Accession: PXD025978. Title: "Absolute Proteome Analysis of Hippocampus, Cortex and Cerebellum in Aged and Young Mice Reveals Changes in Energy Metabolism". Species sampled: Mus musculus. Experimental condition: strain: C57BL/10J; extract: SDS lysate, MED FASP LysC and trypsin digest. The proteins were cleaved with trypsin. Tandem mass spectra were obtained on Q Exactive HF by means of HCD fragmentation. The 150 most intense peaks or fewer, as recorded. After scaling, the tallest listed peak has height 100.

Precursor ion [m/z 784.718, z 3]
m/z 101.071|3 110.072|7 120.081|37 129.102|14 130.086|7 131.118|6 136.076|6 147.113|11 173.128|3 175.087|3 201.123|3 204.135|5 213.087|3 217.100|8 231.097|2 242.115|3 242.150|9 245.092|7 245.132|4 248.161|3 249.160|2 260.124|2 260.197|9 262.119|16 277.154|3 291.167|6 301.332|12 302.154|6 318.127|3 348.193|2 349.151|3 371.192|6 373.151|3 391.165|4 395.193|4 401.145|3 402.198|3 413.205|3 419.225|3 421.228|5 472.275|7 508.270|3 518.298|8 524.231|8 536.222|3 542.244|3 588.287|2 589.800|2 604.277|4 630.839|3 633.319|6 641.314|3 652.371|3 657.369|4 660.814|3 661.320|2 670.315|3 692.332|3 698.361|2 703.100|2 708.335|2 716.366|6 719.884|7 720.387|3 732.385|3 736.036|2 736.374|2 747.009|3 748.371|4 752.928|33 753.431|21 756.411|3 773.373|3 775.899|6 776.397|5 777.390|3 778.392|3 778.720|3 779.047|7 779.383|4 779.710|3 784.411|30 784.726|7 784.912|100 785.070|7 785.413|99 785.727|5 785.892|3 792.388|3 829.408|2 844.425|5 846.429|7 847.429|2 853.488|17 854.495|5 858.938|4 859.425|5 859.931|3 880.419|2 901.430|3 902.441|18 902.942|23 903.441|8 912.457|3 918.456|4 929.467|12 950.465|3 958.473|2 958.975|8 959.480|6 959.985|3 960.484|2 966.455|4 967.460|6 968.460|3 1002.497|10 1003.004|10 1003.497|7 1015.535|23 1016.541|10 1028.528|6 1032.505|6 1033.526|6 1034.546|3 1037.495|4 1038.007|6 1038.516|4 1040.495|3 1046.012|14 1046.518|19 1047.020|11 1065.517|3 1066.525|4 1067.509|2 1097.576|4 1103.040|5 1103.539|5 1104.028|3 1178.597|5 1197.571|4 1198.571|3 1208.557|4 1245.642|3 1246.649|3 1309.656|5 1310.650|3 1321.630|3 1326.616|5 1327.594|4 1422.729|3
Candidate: FNSSISYDRHLWNVDVQGSK
ID confidence: 99%
Not ruled out: n/a
PTMs: none
Formula: C104H154N30O33
Protein's organism: Mus musculus
Residues the ladder does not order: R9-H10, G18-S19
Matched peaks: 120.081 [immonium F], 902.942 [y15++ iso1], 1046.518 [y18++ iso1], 902.441 [y15++], 262.119 [b2], 1046.012 [y18++], 129.102 [y1-H2O], 147.113 [y1], 1047.020 [y18++ iso2], 1002.497 [y17++], 1003.004 [y17++ iso1], 518.298 [y5], 903.441 [y15++ iso2], 958.975 [y16++], 719.884 [y12++], 130.086 [y1-NH3], 846.429 [y8], 1003.497 [y17++ iso2], 245.092 [b2-NH3], 779.047 [precursor-NH3+++], 110.072 [immonium H], 959.480 [y16++ iso1], 1032.505 [y9], 633.319 [y6], 136.076 [immonium Y], 291.167 [y3], 967.460 [b16++], 1103.040 [y19++], 1103.539 [y19++ iso1], 858.938 [y14++], 604.277 [b10++], 1037.495 [y18-NH3++], 779.383 [precursor-NH3+++ iso1], 720.387 [y12++ iso1], 349.151 [b3], 777.390 [y13++], 402.198 [y4-NH3], 732.385 [y7], 419.225 [y4], 660.814 [b11++], 779.710 [precursor-NH3+++ iso2], 959.985 [y16++ iso2], 950.465 [y16-NH3++], 101.071 [immonium Q], 661.320 [b11++ iso1], 847.429 [y8 iso1], 958.473 [b16-H2O++], 829.408 [y8-NH3], 960.484 [y16++ iso3]
Probably mixed in: LQEMVSSIQASMDK (2+), giving 242.150 [b2], 371.192 [b3], 792.388 [y7], 966.455 [y9], 1065.517 [y10]